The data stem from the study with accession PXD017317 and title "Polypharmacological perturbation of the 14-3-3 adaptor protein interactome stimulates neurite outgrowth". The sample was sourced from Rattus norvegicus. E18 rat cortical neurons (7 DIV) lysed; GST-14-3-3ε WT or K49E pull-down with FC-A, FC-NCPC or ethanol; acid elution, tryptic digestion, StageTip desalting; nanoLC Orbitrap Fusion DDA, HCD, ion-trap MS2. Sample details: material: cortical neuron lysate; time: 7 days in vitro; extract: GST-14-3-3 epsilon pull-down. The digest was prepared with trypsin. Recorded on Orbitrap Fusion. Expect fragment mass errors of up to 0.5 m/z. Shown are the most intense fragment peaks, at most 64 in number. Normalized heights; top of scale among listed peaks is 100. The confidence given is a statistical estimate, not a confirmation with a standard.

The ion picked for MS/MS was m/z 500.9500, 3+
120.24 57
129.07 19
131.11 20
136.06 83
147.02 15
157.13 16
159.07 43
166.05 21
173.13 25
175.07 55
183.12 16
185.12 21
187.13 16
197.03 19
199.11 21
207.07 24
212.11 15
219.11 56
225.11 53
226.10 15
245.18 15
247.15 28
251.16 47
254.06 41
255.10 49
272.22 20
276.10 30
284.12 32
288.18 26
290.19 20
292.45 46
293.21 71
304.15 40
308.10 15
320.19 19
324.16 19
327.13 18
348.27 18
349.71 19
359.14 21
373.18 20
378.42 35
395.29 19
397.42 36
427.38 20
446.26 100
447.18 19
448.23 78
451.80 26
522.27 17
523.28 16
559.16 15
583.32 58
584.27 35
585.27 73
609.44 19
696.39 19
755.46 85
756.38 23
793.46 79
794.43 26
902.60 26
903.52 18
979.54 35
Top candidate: ASLLHSVPLHSSPR, probability 0.90
Formula: C66H109N21O19
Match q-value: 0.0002
Neutral mass: 1499.828 Da
Order not shown by the fragments: A1-S2, S12-P13
Peak labels:
m/z 131.11: a2
m/z 157.13: y1-H2O
m/z 159.07: b2
m/z 175.07: y1
m/z 272.22: y2 or b3
m/z 359.14: y3
m/z 373.18: y10^3
m/z 397.42: y7^2
m/z 446.26: y4
m/z 447.18: y4 isotope
m/z 448.23: y12^3
m/z 522.27: b5
m/z 583.32: y5
m/z 609.44: b6
m/z 696.39: y6
m/z 793.46: y7
m/z 794.43: y7 isotope
m/z 979.54: y9